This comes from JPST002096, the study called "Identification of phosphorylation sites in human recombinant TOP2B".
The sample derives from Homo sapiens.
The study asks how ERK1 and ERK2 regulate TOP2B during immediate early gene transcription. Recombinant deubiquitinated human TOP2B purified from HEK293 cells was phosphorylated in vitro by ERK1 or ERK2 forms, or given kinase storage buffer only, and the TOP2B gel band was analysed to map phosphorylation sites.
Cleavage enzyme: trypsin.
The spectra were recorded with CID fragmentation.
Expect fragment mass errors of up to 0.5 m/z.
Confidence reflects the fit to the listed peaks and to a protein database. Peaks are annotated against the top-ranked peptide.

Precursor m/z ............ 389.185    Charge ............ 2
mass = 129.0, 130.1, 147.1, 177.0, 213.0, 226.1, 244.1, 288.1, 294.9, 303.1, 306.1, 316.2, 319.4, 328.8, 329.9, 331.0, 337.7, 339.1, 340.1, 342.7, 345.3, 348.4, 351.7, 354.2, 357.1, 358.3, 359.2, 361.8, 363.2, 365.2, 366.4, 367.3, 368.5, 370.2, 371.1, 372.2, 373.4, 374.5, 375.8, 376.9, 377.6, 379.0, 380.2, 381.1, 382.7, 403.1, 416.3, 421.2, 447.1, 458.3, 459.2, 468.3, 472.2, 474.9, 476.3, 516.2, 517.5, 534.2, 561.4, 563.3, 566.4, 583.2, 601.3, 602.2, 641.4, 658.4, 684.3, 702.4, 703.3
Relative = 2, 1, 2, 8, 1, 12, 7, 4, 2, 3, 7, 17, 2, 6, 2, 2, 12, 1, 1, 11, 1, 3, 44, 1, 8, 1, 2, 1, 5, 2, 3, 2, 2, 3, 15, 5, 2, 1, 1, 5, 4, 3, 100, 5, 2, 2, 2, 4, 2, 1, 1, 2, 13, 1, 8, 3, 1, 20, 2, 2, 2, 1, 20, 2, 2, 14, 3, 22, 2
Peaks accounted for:
177.0  y2
306.1  y3
421.2  y4
534.2  y5
244.1  b2
357.1  b3
472.2  b4
601.3  b5
702.4  b6
351.7  b6^2+
288.1  y3-H2O
403.1  y4-H2O
516.2  y5-H2O
226.1  b2-H2O
684.3  b6-H2O
380.2  parent-H2O^2+
358.3  b3 13C
602.2  b5 13C
703.3  b6 13C
Proposed peptide: DKLDETG
Estimated probability: 98%
Modified residues: none | Molecular formula: C31H52N8O15 | Calculated monoisotopic mass: 776.3552 Da | Specificity: one end was not made by the enzyme